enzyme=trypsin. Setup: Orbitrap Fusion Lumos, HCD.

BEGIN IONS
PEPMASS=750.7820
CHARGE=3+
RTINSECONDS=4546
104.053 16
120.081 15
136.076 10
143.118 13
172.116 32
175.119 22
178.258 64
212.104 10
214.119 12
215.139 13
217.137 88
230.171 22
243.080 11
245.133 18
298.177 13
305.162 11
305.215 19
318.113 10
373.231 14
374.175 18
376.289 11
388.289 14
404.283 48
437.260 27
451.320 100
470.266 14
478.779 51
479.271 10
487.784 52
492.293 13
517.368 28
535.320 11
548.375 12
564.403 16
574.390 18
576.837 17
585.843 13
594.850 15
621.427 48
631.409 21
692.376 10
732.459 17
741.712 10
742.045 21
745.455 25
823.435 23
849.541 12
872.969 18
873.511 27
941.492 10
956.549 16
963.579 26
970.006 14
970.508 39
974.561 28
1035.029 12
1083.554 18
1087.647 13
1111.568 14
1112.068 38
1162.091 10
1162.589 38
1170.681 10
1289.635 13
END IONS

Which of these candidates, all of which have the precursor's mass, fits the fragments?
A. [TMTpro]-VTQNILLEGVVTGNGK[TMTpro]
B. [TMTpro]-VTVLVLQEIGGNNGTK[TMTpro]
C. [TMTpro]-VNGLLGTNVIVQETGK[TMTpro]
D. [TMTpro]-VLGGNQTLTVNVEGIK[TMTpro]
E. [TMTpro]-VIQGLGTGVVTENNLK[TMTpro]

[TMTpro]-VLGGNQTLTVNVEGIK[TMTpro], listed as D.

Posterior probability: 0.99
Explained peaks: whole tag at 305.22, a1+ at 376.29, b1+ at 404.28, y1+ at 451.32, b2+ at 517.37, y2+ at 564.40, b3+ at 574.39, y3+ at 621.43, b4+ at 631.41, y4-H2O+ at 732.46, b5+ at 745.46, y5+ at 849.54, b6+ at 873.51, b7-H2O+ at 956.55, y6+ at 963.58, b7+ at 974.56, b8+ at 1087.65, b9-H2O+ at 1170.68